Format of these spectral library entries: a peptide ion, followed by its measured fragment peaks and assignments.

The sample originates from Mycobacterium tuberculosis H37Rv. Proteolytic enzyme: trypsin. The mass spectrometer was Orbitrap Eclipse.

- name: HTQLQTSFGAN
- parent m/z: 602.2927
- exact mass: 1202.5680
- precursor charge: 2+
m/z  I(rel)  label
133.061  100  y1+
496.768  52
120.081  43  Imm-F
855.473  42
110.071  38  Imm-H
608.315  36  b5+
480.258  34  b4+
175.119  32
1000.483  30  b9+
778.386  27  b7-H2O+
380.691  27
389.697  23  b7-H2O++
741.430  22
204.098  21  y2+
796.395  20  b7+
1071.515  20  b10+
760.374  18
127.086  18
367.175  18  b3+
721.336  17
187.071  17  y2-NH3+
205.097  16  internal FG
691.351  16  b6-H2O+
181.665  15
542.334  15
567.276  15
488.253  15
925.456  15  b8-H2O+
805.400  14
305.137  14
408.190  14  y4+
381.198  13
709.362  12  b6+
482.730  12
834.422  12
848.357  11
261.123  11  y3+
1053.512  11  b10-H2O+
209.141  10
346.178  10  b6-H2O++
129.103  10
427.351  10
503.047  10
141.103  10
350.224  9
207.113  9
780.720  9
836.408  9
185.166  9
390.193  9
136.075  8
171.078  8
131.082  8
173.129  8
150.685  7
147.710  7
133.578  7
Probability: 0.99